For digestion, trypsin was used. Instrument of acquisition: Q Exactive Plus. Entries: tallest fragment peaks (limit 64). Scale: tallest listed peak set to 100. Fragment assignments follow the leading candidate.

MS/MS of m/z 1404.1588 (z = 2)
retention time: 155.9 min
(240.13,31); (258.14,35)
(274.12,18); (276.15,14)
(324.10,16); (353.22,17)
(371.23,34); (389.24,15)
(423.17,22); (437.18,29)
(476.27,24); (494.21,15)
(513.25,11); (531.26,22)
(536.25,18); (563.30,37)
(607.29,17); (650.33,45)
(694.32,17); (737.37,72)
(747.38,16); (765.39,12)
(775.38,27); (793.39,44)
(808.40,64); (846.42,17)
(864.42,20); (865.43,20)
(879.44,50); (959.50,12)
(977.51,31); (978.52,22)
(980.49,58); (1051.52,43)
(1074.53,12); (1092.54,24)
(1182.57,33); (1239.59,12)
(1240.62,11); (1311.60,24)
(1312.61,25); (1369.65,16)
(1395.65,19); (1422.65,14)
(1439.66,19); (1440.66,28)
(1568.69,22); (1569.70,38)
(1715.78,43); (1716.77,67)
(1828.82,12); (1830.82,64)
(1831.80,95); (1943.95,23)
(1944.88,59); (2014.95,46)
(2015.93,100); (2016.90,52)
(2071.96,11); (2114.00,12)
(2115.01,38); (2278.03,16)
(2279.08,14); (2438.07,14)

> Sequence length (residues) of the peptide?
25 residues.

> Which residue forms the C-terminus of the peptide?
Lysine (K).

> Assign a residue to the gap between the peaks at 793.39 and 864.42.
It works out to 71.03, which fits alanine (A) (residue mass 71.04).

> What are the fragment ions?
276.15 → y_2
389.24 → y_3
476.27 → y_4
563.30 → y_5
650.33 → y_6
737.37 → y_7
808.40 → y_8
879.44 → y_9
980.49 → y_10
1051.52 → y_11
1182.57 → y_12
1311.60 → y_13
1439.66 → y_14
1568.69 → y_15
1715.78 → y_16
1830.82 → y_17
2014.95 → y_19
2114.00 → y_20
258.14 → b_2
371.23 → b_3
531.26 → b_4
694.32 → b_5
793.39 → b_6
864.42 → b_7
977.51 → b_8
1092.54 → b_9
1239.59 → b_10
1422.65 → y_14-17
240.13 → b_2-18
353.22 → b_3-18
513.25 → b_4-18
775.38 → b_6-18
846.42 → b_7-18
959.50 → b_8-18
1074.53 → b_9-18
1395.65 → precursor-17^2+
274.12 → int(LC(+57.02))
324.10 → int(C(+57.02)Y)
423.17 → int(C(+57.02)YV)
437.18 → int(LC(+57.02)Y)
494.21 → int(C(+57.02)YVA)
536.25 → int(LC(+57.02)YV)
865.43 → b_7 isotope
1312.61 → y_13 isotope
1440.66 → y_14 isotope
1569.70 → y_15 isotope
1716.77 → y_16 isotope
1831.80 → y_17 isotope

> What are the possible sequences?
EKLC(+57.02)YVALDFEQEMATAASSSSLEK, probability 99%

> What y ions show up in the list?
y2, y3, y4, y5, y6, y7, y8, y9, y10, y11, y12, y13, y14, y15, y16, y17, y19 and y20.

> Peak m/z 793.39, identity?
The ion at m/z 793.39 is b_6, corresponding to the first 6 residues (EKLCYV), charge 1+.

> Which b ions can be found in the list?
b2, b3, b4, b5, b6, b7, b8, b9 and b10.